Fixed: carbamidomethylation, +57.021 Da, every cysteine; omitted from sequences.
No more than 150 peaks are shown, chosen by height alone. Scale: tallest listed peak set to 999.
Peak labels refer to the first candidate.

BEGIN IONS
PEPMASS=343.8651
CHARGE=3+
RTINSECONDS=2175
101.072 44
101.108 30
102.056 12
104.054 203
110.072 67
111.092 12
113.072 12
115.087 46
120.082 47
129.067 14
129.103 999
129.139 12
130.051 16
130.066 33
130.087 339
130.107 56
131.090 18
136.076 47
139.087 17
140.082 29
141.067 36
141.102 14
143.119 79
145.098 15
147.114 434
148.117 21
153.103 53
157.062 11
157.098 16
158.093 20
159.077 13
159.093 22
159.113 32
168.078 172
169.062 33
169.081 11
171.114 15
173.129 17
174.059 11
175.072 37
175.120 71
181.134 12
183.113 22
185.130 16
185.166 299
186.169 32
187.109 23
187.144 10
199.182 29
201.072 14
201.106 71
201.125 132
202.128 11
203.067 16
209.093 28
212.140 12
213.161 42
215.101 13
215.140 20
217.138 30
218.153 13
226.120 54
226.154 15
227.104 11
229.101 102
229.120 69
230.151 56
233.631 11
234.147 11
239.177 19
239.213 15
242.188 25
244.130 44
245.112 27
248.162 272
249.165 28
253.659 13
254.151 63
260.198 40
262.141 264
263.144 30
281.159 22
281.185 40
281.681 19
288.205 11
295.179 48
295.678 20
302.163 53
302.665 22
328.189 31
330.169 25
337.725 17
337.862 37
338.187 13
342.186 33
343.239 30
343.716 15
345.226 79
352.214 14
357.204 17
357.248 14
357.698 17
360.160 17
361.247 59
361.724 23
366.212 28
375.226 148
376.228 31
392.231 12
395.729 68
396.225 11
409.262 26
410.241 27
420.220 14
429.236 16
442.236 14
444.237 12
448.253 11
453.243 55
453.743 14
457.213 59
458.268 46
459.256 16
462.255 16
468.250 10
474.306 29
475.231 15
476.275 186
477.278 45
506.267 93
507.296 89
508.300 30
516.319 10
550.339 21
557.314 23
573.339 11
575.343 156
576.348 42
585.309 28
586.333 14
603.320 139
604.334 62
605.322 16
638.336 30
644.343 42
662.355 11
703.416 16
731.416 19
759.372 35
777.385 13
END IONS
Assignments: y1 147.11, y2 262.14, y3 375.23, y4 506.27, y5 603.32, y5^2+ 302.16, y6 731.42, y6^2+ 366.21, b6^2+ 328.19, b8^2+ 442.24, y1-H2O 129.10, y1-NH3 130.09, y2-H2O 244.13, y2-NH3 245.11, y5-H2O 585.31, y6-H2O^2+ 357.20, y6-NH3^2+ 357.70, b2-H2O 168.08, b2-NH3 169.06, b3-H2O 281.16, b4-H2O 409.26, b4-NH3 410.24, b5-NH3 507.30, b5-H2O^2+ 253.66, b5-NH3^2+ 254.15, b6-NH3 638.34, a1 101.07, a2 158.09, precursor-H2O^3+ 337.86, precursor-NH3^3+ 338.19, int. PML 342.19, int. MLD 360.16, int. PMLD 457.21, immonium K 101.11, immonium M 104.05, y1-NH3 13C 131.09, y1 13C 148.12, b2-H2O 13C 169.08, y2 13C 263.14, y5^2+ 13C 302.67, y3 13C 376.23, b5-NH3 13C 508.30
Peptide call: QGIKPMLDK (99%)
Calculated monoisotopic mass: 1028.5689 Da; Mass error: +4.5 ppm; Intensity explained: 49%; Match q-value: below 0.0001; Protein's organism: Candida albicans

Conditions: Sample from Candida albicans. Experimental condition: material: isolated mitochondria; extract: FASP trypsin digest. Peptides were generated by digestion with trypsin. Peptides were fragmented with HCD and the spectra were recorded on LTQ Orbitrap Elite.